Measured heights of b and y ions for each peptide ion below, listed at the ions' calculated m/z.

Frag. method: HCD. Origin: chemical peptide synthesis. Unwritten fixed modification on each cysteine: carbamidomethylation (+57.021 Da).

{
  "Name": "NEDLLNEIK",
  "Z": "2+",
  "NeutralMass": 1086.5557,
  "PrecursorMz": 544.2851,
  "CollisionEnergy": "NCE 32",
  "ions": {"147.113": [262, "y1"], "244.093": [772, "b2"], "260.197": [346, "y2"], "308.687": [6, "y5^2+"], "359.120": [368, "b3"], "365.229": [17, "y6^2+"], "389.239": [118, "y3"], "472.204": [104, "b4"], "487.264": [17, "y8^2+"], "503.282": [661, "y4"], "585.288": [226, "b5"], "616.366": [693, "y5"], "729.451": [472, "y6"], "828.373": [19, "b7"], "844.477": [999, "y7"], "941.457": [2, "b8"], "973.520": [101, "y8"]}
}

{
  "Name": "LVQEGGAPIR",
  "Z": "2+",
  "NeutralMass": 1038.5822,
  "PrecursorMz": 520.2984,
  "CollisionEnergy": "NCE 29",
  "ions": {"175.119": [238, "y1"], "213.160": [447, "b2"], "285.672": [60, "y6^2+"], "341.218": [261, "b3"], "385.256": [489, "y3"], "414.222": [569, "y8^2+"], "463.756": [149, "y9^2+"], "470.261": [119, "b4"], "513.314": [183, "y5"], "570.336": [981, "y6"], "699.378": [897, "y7"], "827.437": [999, "y8"]}
}

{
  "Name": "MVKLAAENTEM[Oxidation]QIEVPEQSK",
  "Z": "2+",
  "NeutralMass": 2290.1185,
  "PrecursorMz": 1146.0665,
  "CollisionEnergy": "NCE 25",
  "ions": {"362.203": [73, "y3"], "472.295": [73, "b4"], "543.332": [74, "b5"], "588.299": [999, "y5"], "614.369": [51, "b6"], "687.367": [164, "y6"], "816.410": [119, "y7"], "1031.012": [89, "y18^2+"], "1333.630": [62, "y11"], "1475.723": [107, "b13"], "1548.721": [60, "y13"], "1604.766": [56, "b14"], "1677.764": [97, "y14"], "1703.834": [636, "b15"], "1748.801": [42, "y15"]}
}

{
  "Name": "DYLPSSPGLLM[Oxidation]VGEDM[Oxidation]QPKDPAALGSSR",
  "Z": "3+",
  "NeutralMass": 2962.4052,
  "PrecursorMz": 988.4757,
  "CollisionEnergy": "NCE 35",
  "ions": {"175.119": [50, "y1"], "262.151": [23, "y2"], "279.098": [270, "b2"], "349.183": [23, "y3"], "379.711": [7, "y8^2+"], "392.182": [19, "b3"], "406.204": [106, "y4"], "501.272": [6, "y10^2+"], "519.289": [64, "y5"], "549.799": [31, "y11^2+"], "590.326": [51, "y6"], "661.363": [19, "y7"], "687.346": [30, "y13^2+"], "744.859": [11, "y14^2+"], "758.416": [999, "y8"], "809.380": [11, "y15^2+"], "837.891": [43, "y16^2+"], "873.442": [106, "y9"], "887.425": [29, "y17^2+"], "960.943": [13, "y18^2+"], "1001.537": [24, "y10"], "1017.485": [14, "y19^2+"], "1098.590": [229, "y11"], "1102.538": [7, "y21^2+"], "1194.580": [6, "y23^2+"], "1226.649": [23, "y12"], "1373.684": [15, "y13"], "1424.696": [19, "y27^2+"], "1617.754": [5, "y15"], "1674.775": [8, "y16"]}
}

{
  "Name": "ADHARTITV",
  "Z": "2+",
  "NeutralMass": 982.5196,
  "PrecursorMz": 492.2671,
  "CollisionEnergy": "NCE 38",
  "ions": {"110.071": [823, "immonium H"], "118.086": [235, "y1"], "187.071": [112, "b2"], "219.134": [426, "y2"], "276.138": [202, "b5^2+"], "324.130": [254, "b3"], "326.662": [455, "b6^2+"], "383.204": [113, "b7^2+"], "395.167": [50, "b4"], "399.235": [390, "y7^2+"], "433.728": [71, "b8^2+"], "456.749": [47, "y8^2+"], "551.268": [131, "b5"], "589.367": [216, "y5"], "652.316": [341, "b6"], "660.404": [999, "y6"], "765.400": [156, "b7"], "797.463": [289, "y7"], "866.448": [36, "b8"], "912.490": [51, "y8"]}
}

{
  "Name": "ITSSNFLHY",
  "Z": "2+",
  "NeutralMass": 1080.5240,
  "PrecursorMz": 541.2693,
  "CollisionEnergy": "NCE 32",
  "ions": {"182.081": [38, "y1"], "215.139": [393, "b2"], "319.140": [999, "y2"], "432.224": [208, "y3"], "484.727": [12, "y8^2+"], "579.293": [99, "y4"], "650.314": [39, "b6"], "693.336": [123, "y5"], "780.367": [236, "y6"], "867.400": [968, "y7"], "968.447": [680, "y8"]}
}

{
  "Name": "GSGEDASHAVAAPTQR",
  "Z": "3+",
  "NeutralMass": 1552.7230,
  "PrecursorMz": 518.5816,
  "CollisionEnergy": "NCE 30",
  "ions": {"145.061": [242, "b2"], "175.119": [48, "y1"], "202.082": [8, "b3"], "251.143": [228, "y4^2+"], "286.661": [25, "y5^2+"], "303.178": [23, "y2"], "331.125": [28, "b4"], "404.225": [58, "y3"], "406.662": [24, "b9^2+"], "456.196": [14, "b10^2+"], "475.762": [158, "y9^2+"], "491.715": [6, "b11^2+"], "501.278": [652, "y4"], "519.278": [92, "y10^2+"], "554.797": [120, "y11^2+"], "572.315": [283, "y5"], "612.310": [478, "y12^2+"], "643.352": [616, "y6"], "676.831": [178, "y13^2+"], "705.342": [999, "y14^2+"], "741.280": [8, "b8"], "742.421": [315, "y7"], "812.317": [70, "b9"], "813.458": [260, "y8"], "911.385": [24, "b10"], "950.517": [51, "y9"], "982.422": [35, "b11"], "1037.549": [25, "y10"], "1053.460": [20, "b12"]}
}

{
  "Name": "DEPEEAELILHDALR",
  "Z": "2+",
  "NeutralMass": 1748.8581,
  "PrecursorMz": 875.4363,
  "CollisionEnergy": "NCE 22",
  "ions": {"175.119": [42, "y1"], "359.240": [50, "y3"], "471.172": [13, "b4"], "474.267": [59, "y4"], "600.215": [20, "b5"], "611.326": [129, "y5"], "671.252": [24, "b6"], "724.410": [207, "y6"], "753.402": [999, "y13^2+"], "800.294": [24, "b7"], "817.923": [181, "y14^2+"], "837.494": [110, "y7"], "913.379": [98, "b8"], "950.578": [93, "y8"], "1026.463": [96, "b9"], "1079.621": [74, "y9"], "1139.547": [44, "b10"], "1150.658": [69, "y10"], "1276.606": [36, "b11"], "1279.700": [18, "y11"], "1391.633": [25, "b12"], "1575.754": [17, "b14"]}
}

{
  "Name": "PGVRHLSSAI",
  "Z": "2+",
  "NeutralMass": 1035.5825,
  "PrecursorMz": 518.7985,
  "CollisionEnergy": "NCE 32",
  "ions": {"132.102": [439, "y1"], "155.081": [105, "b2"], "203.139": [331, "y2"], "290.171": [97, "y3"], "330.701": [398, "b6^2+"], "374.217": [792, "b7^2+"], "410.251": [115, "b4"], "417.733": [999, "b8^2+"], "453.251": [674, "b9^2+"], "547.310": [287, "b5"], "660.394": [276, "b6"], "747.426": [184, "b7"], "783.447": [93, "y7"], "834.458": [113, "b8"], "905.495": [379, "b9"], "939.537": [224, "y9"]}
}

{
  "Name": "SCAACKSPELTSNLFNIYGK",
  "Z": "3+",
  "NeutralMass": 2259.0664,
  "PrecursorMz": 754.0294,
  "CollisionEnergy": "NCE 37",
  "ions": {"147.113": [435, "y1"], "204.134": [798, "y2"], "248.070": [882, "b2"], "319.107": [704, "b3"], "367.198": [999, "y3"], "390.144": [311, "b4"], "480.282": [360, "y4"], "550.175": [94, "b5"], "594.325": [444, "y5"], "741.393": [576, "y6"], "765.302": [676, "b7"], "854.477": [113, "y7"], "968.520": [116, "y8"], "991.397": [388, "b9"], "1055.552": [137, "y9"], "1156.600": [145, "y10"]}
}

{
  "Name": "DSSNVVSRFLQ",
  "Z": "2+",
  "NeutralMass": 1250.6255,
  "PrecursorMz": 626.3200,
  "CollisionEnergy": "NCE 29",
  "ions": {"147.076": [363, "y1"], "203.066": [98, "b2"], "260.160": [111, "y2"], "290.098": [15, "b3"], "375.219": [5, "y6^2+"], "404.141": [171, "b4"], "407.229": [24, "y3"], "423.209": [70, "b8^2+"], "481.775": [5, "y8^2+"], "496.743": [17, "b9^2+"], "503.210": [312, "b5"], "525.291": [11, "y9^2+"], "553.285": [13, "b10^2+"], "563.330": [93, "y4"], "602.278": [38, "b6"], "650.362": [539, "y5"], "749.430": [999, "y6"], "845.411": [79, "b8"], "848.499": [198, "y7"], "962.542": [110, "y8"], "992.480": [137, "b9"], "1049.574": [42, "y9"], "1105.564": [226, "b10"]}
}

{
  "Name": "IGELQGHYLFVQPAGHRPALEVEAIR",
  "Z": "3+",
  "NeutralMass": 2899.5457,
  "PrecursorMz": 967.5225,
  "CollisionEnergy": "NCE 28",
  "ions": {"175.119": [225, "y1"], "300.155": [419, "b3"], "359.240": [122, "y3"], "413.239": [120, "b4"], "541.298": [147, "b5"], "587.351": [114, "y5"], "735.378": [369, "b7"], "758.423": [805, "y14^2+"], "822.452": [242, "y15^2+"], "871.987": [347, "y16^2+"], "898.442": [400, "b8"], "945.521": [759, "y17^2+"], "952.500": [153, "b17^2+"], "997.568": [202, "y9"], "1002.063": [997, "y18^2+"], "1011.526": [241, "b9"], "1083.595": [999, "y19^2+"], "1152.124": [267, "y20^2+"], "1158.594": [149, "b10"], "1180.635": [977, "y21^2+"], "1244.664": [214, "y22^2+"], "1385.721": [103, "b12"]}
}

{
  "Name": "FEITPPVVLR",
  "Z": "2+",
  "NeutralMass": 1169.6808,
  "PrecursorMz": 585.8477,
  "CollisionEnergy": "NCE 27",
  "ions": {"175.119": [11, "y1"], "277.118": [667, "b2"], "288.203": [7, "y2"], "292.200": [12, "y5^2+"], "340.726": [415, "y6^2+"], "387.271": [13, "y3"], "390.202": [131, "b3"], "391.250": [30, "y7^2+"], "447.792": [6, "y8^2+"], "486.340": [5, "y4"], "491.250": [138, "b4"], "512.313": [4, "y9^2+"], "583.393": [82, "y5"], "588.303": [5, "b5"], "680.445": [999, "y6"], "781.493": [565, "y7"], "883.492": [3, "b8"], "894.577": [476, "y8"], "1023.620": [31, "y9"]}
}